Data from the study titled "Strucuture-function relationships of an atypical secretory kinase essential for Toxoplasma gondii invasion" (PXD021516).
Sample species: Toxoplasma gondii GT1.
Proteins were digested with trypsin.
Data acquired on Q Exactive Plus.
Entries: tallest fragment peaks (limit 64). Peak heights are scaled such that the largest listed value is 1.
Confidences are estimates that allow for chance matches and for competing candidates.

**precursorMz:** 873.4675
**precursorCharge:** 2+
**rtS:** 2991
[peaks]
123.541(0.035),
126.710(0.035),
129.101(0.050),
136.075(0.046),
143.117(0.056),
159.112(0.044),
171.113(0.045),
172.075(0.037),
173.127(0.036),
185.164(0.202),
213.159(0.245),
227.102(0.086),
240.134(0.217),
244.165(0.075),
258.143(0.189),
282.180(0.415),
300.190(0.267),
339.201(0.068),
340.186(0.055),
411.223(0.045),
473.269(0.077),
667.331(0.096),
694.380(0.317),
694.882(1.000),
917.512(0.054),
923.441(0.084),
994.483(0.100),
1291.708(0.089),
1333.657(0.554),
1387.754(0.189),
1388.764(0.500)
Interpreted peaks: y2 +PK (244.165), y5 +GAT (473.269), y9 (923.441), y10 +A (994.483), y13 +PEL (1333.657), y13²⁺ (667.331), b2 +IV (213.159), b3 +S (300.190), y1-H2O (129.101), b3-H2O (282.180), a2 (185.164), internal PE (227.102), internal LPE (340.186), internal PELA (411.223), immonium Y (136.075)
Proposed peptide: IVSLPELAYDATGATPK, probability 0.90
Formula: C79H128N18O26
Mass error: -2.4 ppm
Backbone bonds with an ion: 7 of 16
From protein: AMP-binding enzyme domain-containing protein (TGGT1_247760, S7WH93)
Position in protein: 578-594
Organism: Toxoplasma gondii
Observed mass: 1744.920 Da
Residues whose order the peaks leave open: I1-V2, P5-L7, Y9-T12, G13-T15, P16-K17